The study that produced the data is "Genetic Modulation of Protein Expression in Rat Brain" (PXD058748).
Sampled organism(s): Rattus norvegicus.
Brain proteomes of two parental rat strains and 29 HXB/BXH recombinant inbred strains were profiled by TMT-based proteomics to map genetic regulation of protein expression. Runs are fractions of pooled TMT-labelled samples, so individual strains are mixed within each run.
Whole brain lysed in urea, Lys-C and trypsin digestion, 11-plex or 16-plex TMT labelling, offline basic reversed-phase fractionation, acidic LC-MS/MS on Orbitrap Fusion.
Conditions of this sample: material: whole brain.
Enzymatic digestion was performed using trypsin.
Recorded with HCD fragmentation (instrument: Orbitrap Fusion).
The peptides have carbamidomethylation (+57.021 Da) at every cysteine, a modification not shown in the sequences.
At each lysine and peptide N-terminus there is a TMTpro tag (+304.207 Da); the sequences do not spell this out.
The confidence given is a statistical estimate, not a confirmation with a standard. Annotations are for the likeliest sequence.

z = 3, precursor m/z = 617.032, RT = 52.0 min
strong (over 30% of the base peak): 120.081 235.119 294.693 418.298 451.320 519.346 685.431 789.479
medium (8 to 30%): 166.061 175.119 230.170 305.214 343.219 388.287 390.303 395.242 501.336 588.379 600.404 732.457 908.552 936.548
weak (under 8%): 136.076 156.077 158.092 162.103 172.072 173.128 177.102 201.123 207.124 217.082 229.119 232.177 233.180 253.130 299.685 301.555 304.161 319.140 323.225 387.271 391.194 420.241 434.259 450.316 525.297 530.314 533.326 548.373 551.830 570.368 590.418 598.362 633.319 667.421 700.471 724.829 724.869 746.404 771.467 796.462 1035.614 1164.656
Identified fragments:
- y1, 451.320
- imm F, 120.081
- b5, 789.479
- y3, 685.431
- y2 2+, 294.693
- b1, 418.298
- internal PH, 235.119
- b2, 519.346
- y2, 588.379
- cleaved tag, 305.214
- b6, 936.548
- b4, 732.457
- a6, 908.552
- a1, 390.303
- b2-H2O, 501.336
- y3 2+, 343.219
- b3-H2O, 600.404
- internal PH-CO, 207.124
- y4-H2O, 796.462
- internal NG, 172.072
- internal NGF, 319.140
- b8, 1164.656
- internal TV, 201.123
- b7, 1035.614
- internal VE, 229.119
- a3, 590.418
- y3-H2O, 667.421
- b5-H2O, 771.467
- y2-H2O, 570.368
- internal TV-CO, 173.128
Candidate: LTVNGFVEPHK
Conf.: 0.99
Modified residues: only the fixed ones
Molecular formula: C73[13C]14H139N17[15N]4O22
Theoretical neutral mass: 1848.0755 Da
Bond coverage: 9 of 10
Measured neutral mass: 1848.074 Da
Order not shown by the fragments: V3-N4